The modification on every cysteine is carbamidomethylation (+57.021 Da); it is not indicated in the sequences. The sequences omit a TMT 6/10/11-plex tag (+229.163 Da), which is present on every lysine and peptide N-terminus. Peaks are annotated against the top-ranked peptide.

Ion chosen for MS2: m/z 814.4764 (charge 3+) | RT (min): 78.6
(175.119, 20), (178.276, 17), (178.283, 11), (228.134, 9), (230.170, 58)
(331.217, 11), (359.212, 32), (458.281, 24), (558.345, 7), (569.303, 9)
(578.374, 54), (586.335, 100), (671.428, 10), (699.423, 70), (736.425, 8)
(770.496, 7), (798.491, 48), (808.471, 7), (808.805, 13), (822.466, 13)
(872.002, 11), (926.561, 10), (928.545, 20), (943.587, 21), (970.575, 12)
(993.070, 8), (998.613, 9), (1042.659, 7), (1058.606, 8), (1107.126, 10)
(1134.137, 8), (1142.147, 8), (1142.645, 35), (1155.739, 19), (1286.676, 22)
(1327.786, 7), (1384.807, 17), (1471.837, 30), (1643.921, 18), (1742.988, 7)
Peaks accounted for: {"175.119": "y1", "228.134": "QV internal", "230.170": "tag ion", "458.281": "b2", "558.345": "a3", "569.303": "b3-NH3", "578.374": "b6²⁺", "586.335": "b3", "770.496": "a5", "798.491": "b5", "808.471": "parent-H2O³⁺", "808.805": "parent-NH3³⁺", "822.466": "y12²⁺", "928.545": "y14²⁺", "1134.137": "b16²⁺", "1155.739": "b6", "1286.676": "y11", "1643.921": "y12"}
Matches: {"DLQVLKPEPNLLYGDLR": "40%", "DLQLVKPEPNLLYGDLR": "15%"}
The order of two neighbouring residues is in doubt.
Precursor neutral mass: 2440.407 Da

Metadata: The study covers Canis lupus familiaris and Angiostrongylus vasorum. Protease: trypsin. MS2 spectra: HCD, acquired on Orbitrap Fusion Lumos.